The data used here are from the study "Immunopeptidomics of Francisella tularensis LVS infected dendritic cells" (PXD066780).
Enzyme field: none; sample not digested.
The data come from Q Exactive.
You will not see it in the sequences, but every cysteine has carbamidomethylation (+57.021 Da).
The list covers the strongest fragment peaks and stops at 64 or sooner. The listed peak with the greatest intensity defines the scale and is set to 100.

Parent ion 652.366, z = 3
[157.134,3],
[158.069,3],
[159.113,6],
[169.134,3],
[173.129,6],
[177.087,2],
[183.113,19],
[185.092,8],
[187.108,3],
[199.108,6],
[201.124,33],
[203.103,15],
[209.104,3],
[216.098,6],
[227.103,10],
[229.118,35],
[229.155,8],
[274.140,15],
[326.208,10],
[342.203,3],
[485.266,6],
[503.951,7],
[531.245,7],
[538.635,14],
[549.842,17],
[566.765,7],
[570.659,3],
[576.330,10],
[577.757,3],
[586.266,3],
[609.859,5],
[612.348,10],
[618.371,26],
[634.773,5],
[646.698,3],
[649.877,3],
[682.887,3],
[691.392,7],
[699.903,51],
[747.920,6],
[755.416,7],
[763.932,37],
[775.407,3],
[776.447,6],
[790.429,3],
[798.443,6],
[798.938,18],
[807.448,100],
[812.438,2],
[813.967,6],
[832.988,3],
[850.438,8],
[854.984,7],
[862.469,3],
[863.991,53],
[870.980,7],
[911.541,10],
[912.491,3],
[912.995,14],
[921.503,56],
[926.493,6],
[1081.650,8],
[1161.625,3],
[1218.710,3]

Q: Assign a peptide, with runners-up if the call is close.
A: LDLSQYHAVAVRRVLNT, 99%

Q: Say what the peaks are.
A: 807.448 = y14^2+, 921.503 = y16^2+, 863.991 = y15^2+, 699.903 = y12^2+, 763.932 = y13^2+, 229.118 = b2, 201.124 = a2, 618.371 = y11^2+, 798.938 = y14-17^2+, 549.842 = y10^2+, 538.635 = y14^3+, 912.995 = y16-17^2+, 576.330 = y15^3+, 911.541 = y8-17, 1081.650 = y10-17, 854.984 = y15-18^2+, 755.416 = b13^2+, 691.392 = y12-17^2+, 216.098 = y2-18, 798.443 = y14-18^2+, 609.859 = y11-17^2+, 342.203 = b3, 912.491 = y16-18^2+, 209.104 = internal HA, 1218.710 = y11-17